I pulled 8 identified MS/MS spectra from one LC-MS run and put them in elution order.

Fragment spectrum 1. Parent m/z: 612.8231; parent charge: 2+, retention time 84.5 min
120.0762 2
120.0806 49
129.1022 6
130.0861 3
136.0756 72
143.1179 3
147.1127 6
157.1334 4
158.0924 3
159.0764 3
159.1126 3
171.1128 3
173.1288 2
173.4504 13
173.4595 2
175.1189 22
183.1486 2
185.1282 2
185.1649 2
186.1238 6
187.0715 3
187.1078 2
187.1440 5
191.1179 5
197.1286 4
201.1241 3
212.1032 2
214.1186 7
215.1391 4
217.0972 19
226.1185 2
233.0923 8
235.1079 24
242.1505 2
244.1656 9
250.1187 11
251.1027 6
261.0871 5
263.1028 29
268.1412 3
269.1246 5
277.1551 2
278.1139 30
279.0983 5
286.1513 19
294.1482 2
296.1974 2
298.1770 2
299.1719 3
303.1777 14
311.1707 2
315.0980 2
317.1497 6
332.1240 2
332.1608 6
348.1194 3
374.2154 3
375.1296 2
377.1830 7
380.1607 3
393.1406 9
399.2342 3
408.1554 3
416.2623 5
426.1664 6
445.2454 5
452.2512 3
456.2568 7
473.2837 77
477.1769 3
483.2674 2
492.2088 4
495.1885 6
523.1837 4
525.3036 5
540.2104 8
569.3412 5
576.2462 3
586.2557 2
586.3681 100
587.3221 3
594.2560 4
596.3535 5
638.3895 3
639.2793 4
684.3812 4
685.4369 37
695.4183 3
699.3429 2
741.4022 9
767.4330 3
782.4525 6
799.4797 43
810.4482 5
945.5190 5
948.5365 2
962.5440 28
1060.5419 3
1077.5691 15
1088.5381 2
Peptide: FDYNVIGIQR
Estimated probability: 99%
Runners-up: n/a
Monoisotopic mass: 1223.6299 Da
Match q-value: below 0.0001
Species: Fusobacterium nucleatum
Matched peaks: [(586.3681, "y5"), (473.2837, "y4"), (136.0756, "immonium Y"), (120.0806, "immonium F"), (799.4797, "y7"), (685.4369, "y6"), (278.1139, "int. YN"), (263.1028, "b2"), (962.5440, "y8"), (235.1079, "a2"), (175.1189, "y1"), (286.1513, "y2-NH3"), (1077.5691, "y9"), (303.1777, "y2"), (250.1187, "int. YN-CO"), (393.1406, "int. DYN"), (540.2104, "b4"), (456.2568, "y4-NH3"), (377.1830, "int. YNV"), (214.1186, "int. NV"), (782.4525, "y7-NH3"), (426.1664, "b3"), (251.1027, "int. DY-CO"), (186.1238, "int. NV-CO"), (945.5190, "y8-NH3"), (279.0983, "int. DY"), (416.2623, "y3"), (569.3412, "y5-NH3"), (523.1837, "b4-NH3"), (639.2793, "b5"), (492.2088, "int. DYNV"), (158.0924, "y1-NH3"), (299.1719, "int. GIQ"), (143.1179, "int. IG-CO"), (171.1128, "int. IG"), (408.1554, "b3-H2O"), (1060.5419, "y9-NH3"), (399.2342, "y3-NH3"), (242.1505, "int. IQ")]

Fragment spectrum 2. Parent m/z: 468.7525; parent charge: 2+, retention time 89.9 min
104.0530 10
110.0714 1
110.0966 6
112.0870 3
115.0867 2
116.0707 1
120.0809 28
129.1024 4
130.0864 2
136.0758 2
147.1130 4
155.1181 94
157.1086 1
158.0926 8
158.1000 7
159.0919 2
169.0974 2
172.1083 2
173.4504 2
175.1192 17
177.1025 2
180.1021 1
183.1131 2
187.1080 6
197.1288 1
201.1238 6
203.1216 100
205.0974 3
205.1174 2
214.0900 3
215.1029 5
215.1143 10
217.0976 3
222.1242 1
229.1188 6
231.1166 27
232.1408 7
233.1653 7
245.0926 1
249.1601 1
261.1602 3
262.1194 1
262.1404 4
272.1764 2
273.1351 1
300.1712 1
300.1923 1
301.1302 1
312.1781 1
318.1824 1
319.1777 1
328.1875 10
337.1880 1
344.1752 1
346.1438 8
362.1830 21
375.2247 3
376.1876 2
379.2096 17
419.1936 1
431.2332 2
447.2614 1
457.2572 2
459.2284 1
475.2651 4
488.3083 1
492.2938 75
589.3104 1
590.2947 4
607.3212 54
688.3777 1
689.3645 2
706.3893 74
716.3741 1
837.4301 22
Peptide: VMVDIFGR
Estimated probability: 99%
Runners-up: n/a
Monoisotopic mass: 935.4899 Da
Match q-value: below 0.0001
Species: Fusobacterium nucleatum
Matched peaks: [(203.1216, "a2"), (492.2938, "y4"), (706.3893, "y6"), (607.3212, "y5"), (120.0809, "immonium F"), (231.1166, "b2"), (837.4301, "y7"), (362.1830, "y3-NH3"), (379.2096, "y3"), (175.1192, "y1"), (104.0530, "immonium M"), (328.1875, "int. VDI"), (215.1143, "y2-NH3"), (158.0926, "y1-NH3"), (346.1438, "int. MVD"), (232.1408, "y2"), (233.1653, "int. IF-CO"), (201.1238, "int. DI-CO"), (229.1188, "int. DI"), (187.1080, "int. VD-CO"), (215.1029, "int. VD"), (590.2947, "y5-NH3"), (475.2651, "y4-NH3"), (112.0870, "immonium R-NH3"), (261.1602, "int. IF"), (205.0974, "int. FG"), (177.1025, "int. FG-CO"), (376.1876, "int. DIF"), (689.3645, "y6-NH3"), (157.1086, "y1-H2O"), (459.2284, "int. MVDI"), (318.1824, "int. IFG"), (312.1781, "b3-H2O"), (589.3104, "y5-H2O"), (688.3777, "y6-H2O")]

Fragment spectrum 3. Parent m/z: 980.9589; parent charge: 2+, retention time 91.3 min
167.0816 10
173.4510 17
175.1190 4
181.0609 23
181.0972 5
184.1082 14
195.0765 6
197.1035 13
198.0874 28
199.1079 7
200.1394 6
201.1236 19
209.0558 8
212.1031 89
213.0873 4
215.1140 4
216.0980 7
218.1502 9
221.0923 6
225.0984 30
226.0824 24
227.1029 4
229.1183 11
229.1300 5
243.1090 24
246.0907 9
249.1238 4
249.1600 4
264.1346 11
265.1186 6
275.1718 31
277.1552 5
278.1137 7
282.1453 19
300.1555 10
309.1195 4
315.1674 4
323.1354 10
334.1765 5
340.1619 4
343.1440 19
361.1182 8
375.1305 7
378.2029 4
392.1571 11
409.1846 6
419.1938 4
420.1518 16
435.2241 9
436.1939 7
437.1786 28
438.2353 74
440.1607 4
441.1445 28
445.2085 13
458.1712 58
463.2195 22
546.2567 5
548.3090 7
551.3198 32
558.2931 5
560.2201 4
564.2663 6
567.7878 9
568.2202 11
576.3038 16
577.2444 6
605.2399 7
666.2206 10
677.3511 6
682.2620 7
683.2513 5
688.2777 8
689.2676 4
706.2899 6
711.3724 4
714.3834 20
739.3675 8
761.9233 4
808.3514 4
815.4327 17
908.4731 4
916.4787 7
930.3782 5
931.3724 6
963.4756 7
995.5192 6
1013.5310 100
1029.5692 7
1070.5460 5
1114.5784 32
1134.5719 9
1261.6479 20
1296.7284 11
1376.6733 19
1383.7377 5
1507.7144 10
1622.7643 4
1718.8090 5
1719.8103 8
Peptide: QNPNMDFTPTTYIYGAK
Estimated probability: 99%
Runners-up: n/a
Monoisotopic mass: 1959.9037 Da
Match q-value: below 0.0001
Species: Fusobacterium nucleatum
Matched peaks: [(1013.5310, "y9"), (212.1031, "int. NP"), (438.2353, "y4"), (458.1712, "int. PNMD"), (1114.5784, "y10"), (551.3198, "y5"), (275.1718, "y3"), (225.0984, "b2-H2O"), (437.1786, "b4-NH3"), (226.0824, "b2-NH3"), (243.1090, "b2"), (463.2195, "int. PTTY"), (714.3834, "y6"), (1261.6479, "y11"), (1376.6733, "y12"), (343.1440, "int. PNM"), (201.1236, "y2-NH3"), (282.1453, "int. TPT-H2O"), (815.4327, "y7"), (576.3038, "int. PTTYI"), (184.1082, "int. NP-CO"), (568.2202, "b5-NH3"), (1507.7144, "y13"), (323.1354, "b3-NH3"), (300.1555, "int. TPT"), (218.1502, "y2"), (246.0907, "int. NM"), (361.1182, "int. NMD"), (1719.8103, "y15 isotope"), (739.3675, "int. PTTYIY"), (916.4787, "y8"), (682.2620, "b6-H2O"), (436.1939, "b4-H2O"), (199.1079, "int. TP"), (605.2399, "int. PNMDF"), (995.5192, "y9-H2O"), (200.1394, "y2-H2O"), (706.2899, "int. PNMDFT"), (265.1186, "int. TY"), (221.0923, "int. YG"), (930.3782, "b8-H2O"), (181.0972, "int. TP-H2O"), (1718.8090, "y15"), (277.1552, "int. YI"), (683.2513, "b6-NH3"), (334.1765, "int. IYG"), (215.1140, "a2"), (340.1619, "b3"), (249.1600, "int. YI-CO"), (249.1238, "int. FT"), (378.2029, "int. TYI")]

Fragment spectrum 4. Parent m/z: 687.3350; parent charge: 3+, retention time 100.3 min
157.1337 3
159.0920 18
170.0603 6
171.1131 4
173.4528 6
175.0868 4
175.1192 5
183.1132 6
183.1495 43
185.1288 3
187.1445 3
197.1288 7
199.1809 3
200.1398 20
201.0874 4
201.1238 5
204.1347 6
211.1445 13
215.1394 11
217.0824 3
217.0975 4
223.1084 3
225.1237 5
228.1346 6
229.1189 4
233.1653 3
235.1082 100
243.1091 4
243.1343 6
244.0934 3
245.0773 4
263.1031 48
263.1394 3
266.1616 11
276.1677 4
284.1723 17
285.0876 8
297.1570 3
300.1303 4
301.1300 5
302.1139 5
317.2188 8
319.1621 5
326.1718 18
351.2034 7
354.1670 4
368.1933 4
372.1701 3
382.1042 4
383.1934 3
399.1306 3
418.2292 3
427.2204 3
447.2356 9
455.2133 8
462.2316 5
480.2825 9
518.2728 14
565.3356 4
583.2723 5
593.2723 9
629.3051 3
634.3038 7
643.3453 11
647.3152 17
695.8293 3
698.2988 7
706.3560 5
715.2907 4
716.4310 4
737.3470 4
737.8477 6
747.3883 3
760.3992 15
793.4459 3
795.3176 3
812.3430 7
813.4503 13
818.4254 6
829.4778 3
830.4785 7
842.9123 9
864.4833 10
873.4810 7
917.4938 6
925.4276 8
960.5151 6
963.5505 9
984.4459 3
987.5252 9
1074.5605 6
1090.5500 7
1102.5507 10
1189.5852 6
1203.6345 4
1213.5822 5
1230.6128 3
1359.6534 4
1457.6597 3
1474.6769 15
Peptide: DFIPIDEQDNLLEAYHK
Estimated probability: 99%
Runners-up: n/a
Monoisotopic mass: 2058.9898 Da
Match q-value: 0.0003
Species: Fusobacterium nucleatum
Matched peaks: [(235.1082, "a2"), (263.1031, "b2"), (326.1718, "int. PID"), (284.1723, "y2"), (647.3152, "y5"), (760.3992, "y6"), (1474.6769, "y12"), (518.2728, "y4"), (266.1616, "y2-H2O"), (1102.5507, "y9"), (447.2356, "y3"), (842.9123, "y14++"), (987.5252, "y8"), (455.2133, "int. PIDE"), (873.4810, "y7"), (698.2988, "int. PIDEQD"), (737.8477, "y12++"), (1213.5822, "y10-NH3"), (583.2723, "int. PIDEQ"), (1359.6534, "y11"), (1230.6128, "y10"), (629.3051, "y5-H2O"), (1457.6597, "y12-NH3")]

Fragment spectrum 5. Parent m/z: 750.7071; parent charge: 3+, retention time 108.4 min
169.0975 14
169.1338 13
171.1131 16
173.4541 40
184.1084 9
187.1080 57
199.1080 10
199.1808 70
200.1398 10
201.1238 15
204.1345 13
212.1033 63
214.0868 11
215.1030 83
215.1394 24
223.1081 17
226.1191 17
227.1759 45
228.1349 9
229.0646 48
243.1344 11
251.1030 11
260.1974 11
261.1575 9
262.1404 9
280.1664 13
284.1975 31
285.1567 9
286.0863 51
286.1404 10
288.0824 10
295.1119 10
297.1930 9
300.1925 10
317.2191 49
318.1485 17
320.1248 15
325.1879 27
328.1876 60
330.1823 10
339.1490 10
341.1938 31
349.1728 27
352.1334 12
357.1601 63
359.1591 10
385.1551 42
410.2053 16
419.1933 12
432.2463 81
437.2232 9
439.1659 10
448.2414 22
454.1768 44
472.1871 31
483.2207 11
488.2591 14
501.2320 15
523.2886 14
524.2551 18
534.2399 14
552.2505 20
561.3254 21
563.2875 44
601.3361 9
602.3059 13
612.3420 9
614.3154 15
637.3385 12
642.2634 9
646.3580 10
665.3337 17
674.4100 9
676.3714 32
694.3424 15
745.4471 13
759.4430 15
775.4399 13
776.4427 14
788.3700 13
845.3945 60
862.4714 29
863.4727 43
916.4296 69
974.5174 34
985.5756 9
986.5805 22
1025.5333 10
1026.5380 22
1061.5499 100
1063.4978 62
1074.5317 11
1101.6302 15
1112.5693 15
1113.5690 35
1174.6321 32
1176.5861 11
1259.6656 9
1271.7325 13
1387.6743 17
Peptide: ISFM[Oxidation]GLPTPNIFAGGENFHGK
Estimated probability: 99%
Runners-up: n/a
Monoisotopic mass: 2249.0939 Da
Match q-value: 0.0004
Species: Fusobacterium nucleatum
Matched peaks: [(916.4296, "y9"), (1063.4978, "y10"), (845.3945, "y8"), (187.1080, "y2-NH3"), (341.1938, "y3"), (552.2505, "b5"), (524.2551, "a5"), (1387.6743, "y13"), (665.3337, "b6"), (694.3424, "y13++"), (201.1238, "b2"), (534.2399, "b5-H2O"), (488.2591, "y4"), (602.3059, "y5"), (204.1345, "y2"), (788.3700, "y7"), (637.3385, "a6"), (1074.5317, "b10"), (1176.5861, "y11"), (330.1823, "b3-H2O"), (601.3361, "b6-CH4SO")]

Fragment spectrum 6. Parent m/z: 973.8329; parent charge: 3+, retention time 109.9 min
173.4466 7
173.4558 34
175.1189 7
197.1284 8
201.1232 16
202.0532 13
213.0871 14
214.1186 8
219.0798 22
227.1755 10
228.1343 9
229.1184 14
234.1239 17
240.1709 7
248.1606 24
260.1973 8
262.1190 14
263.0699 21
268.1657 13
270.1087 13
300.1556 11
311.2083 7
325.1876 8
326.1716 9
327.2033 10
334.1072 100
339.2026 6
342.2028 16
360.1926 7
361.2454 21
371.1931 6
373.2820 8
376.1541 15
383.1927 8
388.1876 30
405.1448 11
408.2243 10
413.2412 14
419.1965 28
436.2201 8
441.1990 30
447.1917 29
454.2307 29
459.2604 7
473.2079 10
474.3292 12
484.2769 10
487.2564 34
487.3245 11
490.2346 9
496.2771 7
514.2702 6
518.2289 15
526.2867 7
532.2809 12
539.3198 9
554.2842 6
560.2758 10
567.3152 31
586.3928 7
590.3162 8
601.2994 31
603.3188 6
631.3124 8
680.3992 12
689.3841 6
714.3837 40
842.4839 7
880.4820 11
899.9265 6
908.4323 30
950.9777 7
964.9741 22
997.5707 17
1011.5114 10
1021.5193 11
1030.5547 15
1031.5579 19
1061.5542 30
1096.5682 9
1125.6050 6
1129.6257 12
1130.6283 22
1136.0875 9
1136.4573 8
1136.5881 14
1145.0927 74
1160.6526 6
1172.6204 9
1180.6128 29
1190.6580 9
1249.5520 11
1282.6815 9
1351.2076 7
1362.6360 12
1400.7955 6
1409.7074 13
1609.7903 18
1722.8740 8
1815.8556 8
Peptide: AM[Oxidation]DLLAPGIGEIIGGSQREDNYELLTK
Estimated probability: 99%
Runners-up: n/a
Monoisotopic mass: 2918.4695 Da
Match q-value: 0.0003
Species: Fusobacterium nucleatum
Matched peaks: [(334.1072, "b3"), (1145.0927, "y21++"), (567.3152, "b6-CH4SO"), (1180.6128, "y22++"), (454.2307, "int. PGIGE"), (447.1917, "b4"), (419.1965, "a4"), (248.1606, "y2"), (219.0798, "b2"), (361.2454, "y3"), (1609.7903, "y14"), (342.2028, "int. DLL"), (376.1541, "int. M[Oxidation]DL"), (1136.5881, "y21-NH3++"), (413.2412, "int. DLLA"), (268.1657, "int. PGI"), (270.1087, "b3-CH4SO"), (474.3292, "y4"), (532.2809, "a5"), (880.4820, "y7"), (300.1556, "int. IGE"), (560.2758, "b5"), (1011.5114, "y18++"), (1136.0875, "y21-H2O++"), (1096.5682, "y20++"), (228.1343, "int. GIG"), (325.1876, "int. PGIG"), (1722.8740, "y15"), (631.3124, "b6"), (383.1927, "b4-CH4SO"), (1351.2076, "y25++"), (496.2771, "b5-CH4SO"), (603.3188, "a6"), (339.2026, "int. LAPG")]

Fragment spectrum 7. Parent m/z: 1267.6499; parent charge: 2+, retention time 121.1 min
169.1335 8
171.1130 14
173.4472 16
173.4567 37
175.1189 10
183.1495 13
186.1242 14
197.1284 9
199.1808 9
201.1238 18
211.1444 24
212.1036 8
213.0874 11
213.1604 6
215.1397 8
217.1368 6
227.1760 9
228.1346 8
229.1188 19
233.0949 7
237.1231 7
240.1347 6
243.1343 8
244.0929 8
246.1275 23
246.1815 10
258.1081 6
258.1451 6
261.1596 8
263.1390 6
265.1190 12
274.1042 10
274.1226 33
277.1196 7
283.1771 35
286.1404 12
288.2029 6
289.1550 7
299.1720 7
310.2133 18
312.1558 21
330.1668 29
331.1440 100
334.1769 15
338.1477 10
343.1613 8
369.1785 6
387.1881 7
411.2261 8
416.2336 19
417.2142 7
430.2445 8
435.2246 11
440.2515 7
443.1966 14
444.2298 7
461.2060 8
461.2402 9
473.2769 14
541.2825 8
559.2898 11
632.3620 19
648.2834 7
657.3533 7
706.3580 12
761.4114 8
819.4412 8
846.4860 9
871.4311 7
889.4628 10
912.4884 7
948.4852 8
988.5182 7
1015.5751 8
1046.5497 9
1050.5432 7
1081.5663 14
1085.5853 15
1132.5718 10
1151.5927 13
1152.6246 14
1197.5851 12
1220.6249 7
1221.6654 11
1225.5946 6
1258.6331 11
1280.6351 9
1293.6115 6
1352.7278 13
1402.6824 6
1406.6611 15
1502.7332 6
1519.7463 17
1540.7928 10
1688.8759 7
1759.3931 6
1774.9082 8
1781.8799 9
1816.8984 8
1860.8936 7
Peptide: C[Carbamidomethyl]LGIPLVYVLNC[Carbamidomethyl]SGVKLDEQEK
Estimated probability: 99%
Runners-up: n/a
Monoisotopic mass: 2533.2920 Da
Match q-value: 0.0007
Species: Fusobacterium nucleatum
Matched peaks: [(331.1440, "b3"), (274.1226, "b2"), (246.1275, "a2"), (416.2336, "a4"), (310.2133, "int. PLV"), (1519.7463, "y13"), (1406.6611, "y12"), (473.2769, "int. PLVY"), (889.4628, "y7"), (1781.8799, "y15"), (541.2825, "b5"), (1015.5751, "b9"), (648.2834, "y5"), (387.1881, "y3-NH3"), (444.2298, "b4"), (1502.7332, "y13-NH3"), (258.1451, "y2-H2O")]
Likely also present: GLYTPGKFEFLENYLETGDLVK (2+, m/z 1267.15): b2 171.1130, y2 246.1815, b3 334.1769, b4 435.2246, y6 632.3620, y10 1151.5927, y11 1280.6351, y13 1540.7928, y15 1816.8984

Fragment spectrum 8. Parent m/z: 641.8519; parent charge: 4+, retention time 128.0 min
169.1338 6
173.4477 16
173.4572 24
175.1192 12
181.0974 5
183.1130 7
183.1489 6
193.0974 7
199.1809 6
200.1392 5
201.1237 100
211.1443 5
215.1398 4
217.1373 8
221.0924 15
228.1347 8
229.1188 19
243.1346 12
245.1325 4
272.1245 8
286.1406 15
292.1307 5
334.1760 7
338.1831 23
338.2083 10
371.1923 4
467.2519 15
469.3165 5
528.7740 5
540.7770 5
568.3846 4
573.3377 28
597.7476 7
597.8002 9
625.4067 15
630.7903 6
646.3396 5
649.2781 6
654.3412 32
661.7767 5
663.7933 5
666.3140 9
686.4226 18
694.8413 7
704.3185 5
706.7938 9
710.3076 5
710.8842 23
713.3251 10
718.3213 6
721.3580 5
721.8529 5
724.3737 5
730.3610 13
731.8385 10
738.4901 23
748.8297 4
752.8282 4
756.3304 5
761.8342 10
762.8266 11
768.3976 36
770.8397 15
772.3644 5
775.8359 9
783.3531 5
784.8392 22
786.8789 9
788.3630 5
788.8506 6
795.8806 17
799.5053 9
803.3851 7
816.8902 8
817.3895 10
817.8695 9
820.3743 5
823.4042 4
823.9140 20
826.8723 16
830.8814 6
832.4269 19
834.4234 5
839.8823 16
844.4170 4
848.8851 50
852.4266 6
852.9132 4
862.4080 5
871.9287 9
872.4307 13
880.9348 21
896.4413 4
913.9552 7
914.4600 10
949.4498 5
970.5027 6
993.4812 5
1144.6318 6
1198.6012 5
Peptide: KINLVGLYQDILNTRNELEYR
Estimated probability: 99%
Runners-up: n/a
Monoisotopic mass: 2563.3758 Da
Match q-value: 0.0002
Species: Fusobacterium nucleatum
Matched peaks: [(768.3976, "y12++"), (654.3412, "y10++"), (710.8842, "y11++"), (338.1831, "y2"), (738.4901, "b7"), (823.9140, "y13-NH3++"), (832.4269, "y13++"), (625.4067, "b6"), (175.1192, "y1"), (914.4600, "y14++ isotope"), (597.8002, "y9++"), (334.1760, "int. GLY"), (913.9552, "y14++"), (970.5027, "y15++"), (1144.6318, "b10"), (540.7770, "y8++"), (469.3165, "b4"), (823.4042, "y6"), (568.3846, "b5")]

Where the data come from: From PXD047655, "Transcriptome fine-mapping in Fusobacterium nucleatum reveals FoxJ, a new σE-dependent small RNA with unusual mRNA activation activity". The biological source of the sample is Fusobacterium nucleatum subsp. nucleatum ATCC 23726. Digestion enzyme: trypsin. Peptides were fragmented with HCD and the spectra were recorded on Orbitrap Fusion.